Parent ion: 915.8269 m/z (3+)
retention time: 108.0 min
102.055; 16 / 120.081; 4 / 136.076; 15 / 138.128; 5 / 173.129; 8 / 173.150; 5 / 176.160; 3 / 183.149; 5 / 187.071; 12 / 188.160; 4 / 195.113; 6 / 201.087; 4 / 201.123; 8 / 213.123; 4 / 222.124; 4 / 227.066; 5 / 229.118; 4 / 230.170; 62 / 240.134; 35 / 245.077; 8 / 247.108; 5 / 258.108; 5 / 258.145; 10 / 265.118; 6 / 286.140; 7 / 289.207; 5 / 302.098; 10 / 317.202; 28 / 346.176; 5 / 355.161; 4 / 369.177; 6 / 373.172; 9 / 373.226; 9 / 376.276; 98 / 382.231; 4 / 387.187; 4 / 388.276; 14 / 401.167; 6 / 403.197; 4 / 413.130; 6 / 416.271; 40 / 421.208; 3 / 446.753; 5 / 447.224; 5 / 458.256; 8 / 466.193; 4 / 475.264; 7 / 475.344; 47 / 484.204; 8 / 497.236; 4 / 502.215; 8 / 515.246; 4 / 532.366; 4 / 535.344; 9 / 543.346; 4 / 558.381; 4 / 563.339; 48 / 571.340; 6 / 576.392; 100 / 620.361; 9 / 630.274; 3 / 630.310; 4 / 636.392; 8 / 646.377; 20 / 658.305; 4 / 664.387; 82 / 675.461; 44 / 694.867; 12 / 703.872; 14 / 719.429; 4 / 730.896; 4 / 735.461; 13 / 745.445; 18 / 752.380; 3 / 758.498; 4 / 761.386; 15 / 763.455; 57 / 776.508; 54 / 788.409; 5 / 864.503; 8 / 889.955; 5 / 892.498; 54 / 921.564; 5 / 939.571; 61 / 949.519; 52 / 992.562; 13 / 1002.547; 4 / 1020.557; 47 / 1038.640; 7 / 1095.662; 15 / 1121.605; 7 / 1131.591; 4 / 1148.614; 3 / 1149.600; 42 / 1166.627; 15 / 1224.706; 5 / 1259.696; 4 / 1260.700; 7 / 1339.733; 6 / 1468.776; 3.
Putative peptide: SVFTVEGAEK(+229.16)EDEGVYTVTVK(+229.16), almost certain
Elemental formula: C117[13C]8H199N25[15N]2O41; Bonds covered: 11 of 20; Protein: Myosin-binding protein C, cardiac-type (Mybpc3, O70468); Organism: Mus musculus; Neutral mass: 2744.459 Da; Residues the ladder does not order: S1-K10
Peak annotations: y3 at 576.392; y1 at 376.276; whole tag at 230.170; y6 at 939.571; y5 at 776.508; y2 at 475.344; y4 at 675.461; imm. E at 102.055; b12(2+) at 761.386; imm. Y at 136.076; y8 at 1095.662; b11(2+) at 703.872; b11-H2O(2+) at 694.867; internal DEG at 302.098; internal VEG at 286.140; y7 at 1038.640; internal DEGV at 401.167; y10 at 1339.733; y9 at 1224.706; internal EGA at 258.108; y6-H2O at 921.564; y5-H2O at 758.498; y3-H2O at 558.381; internal TVEG at 387.187; imm. F at 120.081; b12-H2O(2+) at 752.380; y11 at 1468.776; internal GVYT at 421.208

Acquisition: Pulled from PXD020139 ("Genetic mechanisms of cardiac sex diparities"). The sample comes from Mus musculus. Sample details: material: heart; mixed conditions: sexes and strains or genotypes in one TMT set; fraction: 3. Protein cleavage by trypsin. The instrument in this experiment was Q Exactive HF; ions were fragmented by HCD.